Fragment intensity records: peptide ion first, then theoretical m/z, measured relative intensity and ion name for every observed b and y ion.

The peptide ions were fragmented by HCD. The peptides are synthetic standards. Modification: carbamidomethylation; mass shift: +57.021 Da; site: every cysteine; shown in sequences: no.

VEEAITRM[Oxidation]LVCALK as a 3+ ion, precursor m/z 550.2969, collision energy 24
[147.113, 2] [y1]
[229.118, 26] [b2]
[358.161, 4] [b3]
[400.219, 1] [b7^2]
[429.198, 2] [b4]
[473.737, 1] [b8^2]
[491.265, 1] [y4]
[503.780, 1] [y8^2]
[554.304, 9] [y9^2]
[590.333, 1] [y5]
[610.846, 9] [y10^2]
[646.365, 21] [y11^2]
[710.886, 100] [y12^2]
[775.407, 44] [y13^2]
[850.453, 1] [y7]

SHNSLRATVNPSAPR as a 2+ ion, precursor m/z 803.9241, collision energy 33
[175.119, 22] [y1]
[225.098, 100] [b2]
[272.172, 33] [y2]
[339.141, 24] [b3]
[426.173, 15] [b4]
[527.294, 32] [y5]
[540.781, 43] [b10^2]
[589.307, 8] [b11^2]
[591.341, 8] [y11^2]
[632.823, 16] [b12^2]
[634.857, 13] [y12^2]
[641.337, 14] [y6]
[668.342, 8] [b13^2]
[691.879, 11] [y13^2]
[695.358, 11] [b6]
[740.405, 20] [y7]
[760.408, 9] [y14^2]
[841.453, 14] [y8]
[912.490, 48] [y9]
[966.512, 11] [b9]
[1080.554, 45] [b10]
[1264.639, 15] [b12]
[1335.676, 33] [b13]

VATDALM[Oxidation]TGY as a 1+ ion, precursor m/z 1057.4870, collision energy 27
[182.081, 5] [y1]
[272.160, 5] [b3]
[340.150, 14] [y3]
[387.187, 17] [b4]
[458.225, 61] [b5]
[487.186, 100] [y4]
[571.309, 91] [b6]
[600.270, 42] [y5]
[718.344, 70] [b7]
[819.392, 36] [b8]
[876.413, 21] [b9]
[887.382, 16] [y8]

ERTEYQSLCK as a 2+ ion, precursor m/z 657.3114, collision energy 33
[147.113, 48] [y1]
[286.151, 10] [b2]
[307.143, 100] [y2]
[387.199, 5] [b3]
[404.185, 13] [b6^2]
[420.228, 11] [y3]
[447.701, 8] [b7^2]
[504.243, 20] [b8^2]
[507.260, 21] [y4]
[516.241, 14] [b4]
[592.790, 21] [y9^2]
[679.305, 14] [b5]
[798.381, 14] [y6]
[807.363, 26] [b6]
[894.395, 38] [b7]
[1007.479, 49] [b8]
[1028.472, 9] [y8]
[1167.510, 16] [b9]

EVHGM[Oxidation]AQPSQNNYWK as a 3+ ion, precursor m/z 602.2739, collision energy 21
[147.113, 4] [y1]
[229.118, 1] [b2]
[285.621, 1] [b5^2]
[321.139, 8] [b6^2]
[333.192, 5] [y2]
[366.177, 2] [b3]
[385.169, 57] [b7^2]
[423.199, 1] [b4]
[426.704, 3] [y6^2]
[433.695, 5] [b8^2]
[477.211, 10] [b9^2]
[496.255, 2] [y3]
[518.746, 100] [y8^2]
[541.240, 3] [b10^2]
[570.234, 4] [b5]
[582.775, 2] [y9^2]
[598.262, 2] [b11^2]
[610.298, 4] [y4]
[641.271, 12] [b6]
[655.283, 2] [b12^2]
[724.341, 13] [y5]
[736.815, 5] [b13^2]
[769.330, 49] [b7]
[788.852, 1] [y13^2]
[829.854, 2] [b14^2]
[852.400, 18] [y6]
[939.432, 7] [y7]
[953.415, 1] [b9]
[1036.485, 78] [y8]

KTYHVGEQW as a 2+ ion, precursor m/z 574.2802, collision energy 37
[205.097, 100] [y1]
[230.150, 8] [b2]
[343.685, 8] [b6^2]
[408.206, 35] [b7^2]
[472.235, 9] [b8^2]
[530.272, 90] [b4]
[629.341, 60] [b5]
[686.362, 17] [b6]
[755.347, 22] [y6]
[815.405, 75] [b7]
[918.410, 10] [y7]
[943.463, 46] [b8]
[1019.458, 11] [y8]

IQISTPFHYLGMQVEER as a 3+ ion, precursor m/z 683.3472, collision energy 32
[175.119, 14] [y1]
[242.150, 100] [b2]
[304.162, 20] [y2]
[355.234, 5] [b3]
[433.204, 9] [y3]
[532.273, 10] [y4]
[631.303, 42] [y10^2]
[660.331, 12] [y5]
[704.838, 7] [y11^2]
[753.364, 68] [y12^2]
[791.372, 9] [y6]
[803.888, 19] [y13^2]
[847.404, 31] [y14^2]
[848.393, 78] [y7]
[903.946, 58] [y15^2]
[961.477, 56] [y8]
[967.975, 7] [y16^2]
[1124.541, 58] [y9]
[1261.599, 22] [y10]
[1408.668, 6] [y11]
[1505.721, 10] [y12]

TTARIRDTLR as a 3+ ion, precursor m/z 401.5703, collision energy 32
[175.119, 48] [y1]
[203.103, 16] [b2]
[288.203, 6] [y2]
[330.693, 4] [y5^2]
[350.217, 10] [b6^2]
[387.235, 100] [y6^2]
[389.251, 46] [y3]
[407.730, 46] [b7^2]
[430.241, 5] [b4]
[458.254, 19] [b8^2]
[500.804, 39] [y8^2]
[504.278, 23] [y4]
[514.796, 9] [b9^2]
[543.325, 82] [b5]
[551.328, 10] [y9^2]

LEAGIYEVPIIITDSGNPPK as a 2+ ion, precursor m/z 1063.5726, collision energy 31
[147.113, 1] [y1]
[243.134, 8] [b2]
[244.166, 2] [y2]
[314.171, 6] [b3]
[341.218, 19] [y3]
[371.193, 19] [b4]
[455.261, 3] [y4]
[484.277, 8] [b5]
[512.283, 3] [y5]
[599.315, 9] [y6]
[626.351, 2] [y12^2]
[647.340, 5] [b6]
[714.342, 2] [y7]
[776.383, 9] [b7]
[815.389, 9] [y8]
[875.451, 5] [b8]
[928.473, 9] [y9]
[1041.557, 7] [y10]
[1251.694, 100] [y12]
[1350.763, 15] [y13]
[1479.805, 13] [y14]
[1642.869, 19] [y15]
[1812.974, 2] [y17]

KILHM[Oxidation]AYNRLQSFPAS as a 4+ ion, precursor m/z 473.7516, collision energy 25
[106.050, 70] [y1]
[177.087, 5] [y2]
[274.140, 5] [y3]
[320.186, 1] [b5^2]
[355.705, 2] [b6^2]
[437.236, 3] [b7^2]
[453.246, 7] [y8^2]
[462.255, 14] [b11^3]
[491.266, 66] [b12^3]
[540.289, 52] [b13^3]
[572.308, 3] [b9^2]
[572.640, 8] [b14^3]
[596.319, 5] [b15^3]
[627.317, 2] [y11^2]
[692.880, 7] [b11^2]
[736.396, 71] [b12^2]
[809.930, 100] [b13^2]

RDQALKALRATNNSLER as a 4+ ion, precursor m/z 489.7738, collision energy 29
[175.119, 28] [y1]
[200.601, 3] [b3^2]
[236.119, 4] [b4^2]
[252.642, 1] [y4^2]
[272.135, 19] [b2]
[304.162, 10] [y2]
[351.549, 2] [b9^3]
[392.227, 9] [b7^2]
[400.194, 16] [b3]
[446.925, 8] [b12^3]
[448.769, 2] [b8^2]
[458.260, 17] [y12^3]
[471.231, 62] [b4]
[484.939, 10] [b13^3]
[495.955, 4] [y13^3]
[504.278, 20] [y4]
[513.950, 5] [b14^3]
[530.778, 3] [y9^2]
[562.320, 12] [y15^3]
[584.315, 51] [b5]
[587.320, 20] [y10^2]
[594.659, 3] [b16^3]
[618.321, 11] [y5]
[622.839, 100] [y11^2]
[669.884, 8] [b12^2]
[686.886, 56] [y12^2]
[712.410, 3] [b6]
[726.905, 5] [b13^2]
[743.428, 8] [y13^2]
[770.421, 2] [b14^2]

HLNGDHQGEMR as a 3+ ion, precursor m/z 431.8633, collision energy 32
[175.119, 48] [y1]
[251.150, 52] [b2]
[306.159, 68] [y2]
[337.654, 21] [b6^2]
[379.174, 34] [y6^2]
[401.683, 9] [b7^2]
[436.688, 7] [y7^2]
[465.198, 8] [y8^2]
[492.223, 100] [y4]
[494.715, 10] [b9^2]
[522.220, 28] [y9^2]
[537.242, 76] [b5]
[578.762, 24] [y10^2]
[620.282, 84] [y5]
[674.300, 21] [b6]
[757.341, 10] [y6]
[929.389, 7] [y8]

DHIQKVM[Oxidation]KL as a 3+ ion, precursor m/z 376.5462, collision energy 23
[132.102, 12] [y1]
[247.622, 1] [b4^2]
[253.093, 100] [b2]
[253.654, 8] [y4^2]
[260.197, 9] [y2]
[311.669, 2] [b5^2]
[317.701, 7] [y5^2]
[361.203, 28] [b6^2]
[366.177, 33] [b3]
[381.731, 17] [y6^2]
[407.232, 21] [y3]
[434.721, 5] [b7^2]
[438.273, 90] [y7^2]
[494.236, 18] [b4]
[498.768, 44] [b8^2]
[506.301, 21] [y4]
[506.802, 6] [y8^2]
[622.331, 8] [b5]
[634.396, 16] [y5]
[721.399, 2] [b6]
[762.454, 10] [y6]
[868.435, 2] [b7]